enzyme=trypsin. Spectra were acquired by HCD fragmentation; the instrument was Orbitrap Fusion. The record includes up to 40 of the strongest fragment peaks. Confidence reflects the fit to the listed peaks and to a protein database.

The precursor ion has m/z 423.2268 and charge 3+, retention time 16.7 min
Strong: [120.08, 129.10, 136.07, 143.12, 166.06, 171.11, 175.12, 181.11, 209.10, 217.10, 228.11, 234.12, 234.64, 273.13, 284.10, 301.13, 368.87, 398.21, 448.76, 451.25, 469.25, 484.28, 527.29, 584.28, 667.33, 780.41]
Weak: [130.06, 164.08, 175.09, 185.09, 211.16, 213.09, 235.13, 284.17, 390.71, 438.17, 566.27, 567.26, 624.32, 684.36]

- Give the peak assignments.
  Imm-Y 136.07 | y1+ 175.12 | y3++ 234.64 | a2+ 273.13 | b2+ 301.13 | y9+++ 368.87 | y6-NH3++ 390.71 | y7++ 448.76 | y3-NH3+ 451.25 | y8++ 484.28 | y5-NH3+ 667.33 | y5+ 684.36 | y6-NH3+ 780.41

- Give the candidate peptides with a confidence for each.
  YHAVISEHRR, probability 99%